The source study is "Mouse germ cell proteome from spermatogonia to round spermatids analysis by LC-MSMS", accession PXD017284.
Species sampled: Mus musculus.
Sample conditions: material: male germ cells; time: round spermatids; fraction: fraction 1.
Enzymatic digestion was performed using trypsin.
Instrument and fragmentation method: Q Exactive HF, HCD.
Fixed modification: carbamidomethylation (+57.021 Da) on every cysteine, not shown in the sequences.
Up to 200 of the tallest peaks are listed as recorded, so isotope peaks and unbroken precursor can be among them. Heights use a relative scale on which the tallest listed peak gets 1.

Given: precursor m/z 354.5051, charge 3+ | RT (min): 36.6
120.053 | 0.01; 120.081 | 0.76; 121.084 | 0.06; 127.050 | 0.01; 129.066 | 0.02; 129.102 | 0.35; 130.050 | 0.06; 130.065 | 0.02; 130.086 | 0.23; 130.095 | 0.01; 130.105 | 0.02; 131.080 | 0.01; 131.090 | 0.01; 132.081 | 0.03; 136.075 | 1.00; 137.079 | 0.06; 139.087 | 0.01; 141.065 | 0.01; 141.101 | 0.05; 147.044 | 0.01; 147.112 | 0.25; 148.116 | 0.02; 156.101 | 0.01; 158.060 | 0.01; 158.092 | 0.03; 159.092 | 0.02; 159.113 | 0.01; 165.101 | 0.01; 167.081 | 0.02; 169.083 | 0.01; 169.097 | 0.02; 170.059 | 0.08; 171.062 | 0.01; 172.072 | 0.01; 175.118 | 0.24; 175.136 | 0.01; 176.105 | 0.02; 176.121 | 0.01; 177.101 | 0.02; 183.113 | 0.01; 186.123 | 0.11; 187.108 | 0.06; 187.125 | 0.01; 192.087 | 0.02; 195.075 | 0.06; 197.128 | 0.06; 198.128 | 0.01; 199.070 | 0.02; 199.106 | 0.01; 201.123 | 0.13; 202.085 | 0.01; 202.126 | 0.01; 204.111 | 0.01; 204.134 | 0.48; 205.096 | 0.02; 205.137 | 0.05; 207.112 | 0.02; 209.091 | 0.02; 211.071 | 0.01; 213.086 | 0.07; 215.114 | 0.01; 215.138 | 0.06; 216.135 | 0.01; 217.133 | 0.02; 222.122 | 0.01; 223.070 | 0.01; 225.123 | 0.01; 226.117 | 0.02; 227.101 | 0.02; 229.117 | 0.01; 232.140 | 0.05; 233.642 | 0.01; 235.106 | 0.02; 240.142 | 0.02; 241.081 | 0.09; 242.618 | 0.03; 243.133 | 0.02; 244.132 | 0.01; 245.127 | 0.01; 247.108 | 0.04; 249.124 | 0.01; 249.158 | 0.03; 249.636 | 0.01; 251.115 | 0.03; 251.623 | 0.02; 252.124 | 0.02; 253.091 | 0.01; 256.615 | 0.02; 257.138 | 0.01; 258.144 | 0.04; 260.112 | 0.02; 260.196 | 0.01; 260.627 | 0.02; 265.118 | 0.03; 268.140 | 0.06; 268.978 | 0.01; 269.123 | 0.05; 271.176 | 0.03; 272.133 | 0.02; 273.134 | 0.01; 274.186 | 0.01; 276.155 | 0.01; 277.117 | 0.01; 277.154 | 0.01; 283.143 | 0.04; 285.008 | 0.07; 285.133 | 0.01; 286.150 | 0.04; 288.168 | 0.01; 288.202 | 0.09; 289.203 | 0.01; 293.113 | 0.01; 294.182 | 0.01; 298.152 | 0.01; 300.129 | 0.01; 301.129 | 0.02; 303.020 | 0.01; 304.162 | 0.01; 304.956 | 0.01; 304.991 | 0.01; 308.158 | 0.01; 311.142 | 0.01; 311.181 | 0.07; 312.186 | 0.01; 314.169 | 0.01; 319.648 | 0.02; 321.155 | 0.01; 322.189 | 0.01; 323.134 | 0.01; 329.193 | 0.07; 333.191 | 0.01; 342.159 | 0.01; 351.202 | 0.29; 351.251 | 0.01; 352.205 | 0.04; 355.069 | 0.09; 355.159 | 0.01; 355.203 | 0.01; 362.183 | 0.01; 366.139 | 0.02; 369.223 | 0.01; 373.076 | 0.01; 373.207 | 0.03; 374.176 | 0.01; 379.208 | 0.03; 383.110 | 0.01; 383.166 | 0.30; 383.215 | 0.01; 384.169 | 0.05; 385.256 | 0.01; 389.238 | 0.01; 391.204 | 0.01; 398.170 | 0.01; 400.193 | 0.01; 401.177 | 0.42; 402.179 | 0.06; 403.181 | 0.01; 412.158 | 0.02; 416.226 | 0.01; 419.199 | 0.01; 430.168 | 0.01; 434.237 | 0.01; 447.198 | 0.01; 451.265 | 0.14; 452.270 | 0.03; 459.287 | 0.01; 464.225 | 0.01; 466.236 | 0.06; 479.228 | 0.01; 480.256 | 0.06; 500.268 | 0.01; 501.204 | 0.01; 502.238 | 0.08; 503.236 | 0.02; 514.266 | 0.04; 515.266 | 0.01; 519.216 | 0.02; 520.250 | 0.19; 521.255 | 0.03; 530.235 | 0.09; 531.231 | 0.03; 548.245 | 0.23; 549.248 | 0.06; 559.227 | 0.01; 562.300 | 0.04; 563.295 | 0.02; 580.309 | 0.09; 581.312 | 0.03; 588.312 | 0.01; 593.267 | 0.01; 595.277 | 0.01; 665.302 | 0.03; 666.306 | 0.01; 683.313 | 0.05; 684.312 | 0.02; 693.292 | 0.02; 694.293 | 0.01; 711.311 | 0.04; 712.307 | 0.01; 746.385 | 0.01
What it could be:
1. ERDFYFGK [99%]
PTMs: none
Precursor mass error: -4.1 ppm
Backbone bonds with an ion: 6 of 7
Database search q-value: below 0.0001
Observed mass: 1060.493 Da
Interpreted peaks: 120.081 = immonium F, 121.084 = immonium F M+1, 129.102 = y_1-H2O, 130.086 = y_1-NH3, 136.075 = immonium Y, 137.079 = immonium Y M+1, 147.112 = y_1, 148.116 = y_1 M+1, 176.105 = y_3 2+, 177.101 = int. FG-CO, 186.123 = y_2-H2O, 187.108 = y_2-NH3, 187.125 = y_2-H2O M+1, 192.087 = b_3-H2O 2+, 204.134 = y_2, 205.096 = int. FG, 205.137 = y_2 M+1, 249.124 = y_4-NH3 2+, 268.140 = b_2-H2O, 269.123 = b_2-NH3, 272.133 = int. RD, 273.134 = int. RD M+1, 286.150 = b_2, 333.191 = y_3-H2O, 351.202 = y_3, 352.205 = y_3 M+1, 383.166 = b_3-H2O, 384.169 = b_3-H2O M+1, 401.177 = b_3, 402.179 = b_3 M+1, 403.181 = b_3 M+2, 419.199 = int. RDF, 514.266 = y_4, 515.266 = y_4 M+1, 520.250 = a_4, 521.255 = a_4 M+1, 530.235 = b_4-H2O, 548.245 = b_4, 549.248 = b_4 M+1, 683.313 = a_5, 684.312 = a_5 M+1, 693.292 = b_5-H2O, 694.293 = b_5-H2O M+1, 711.311 = b_5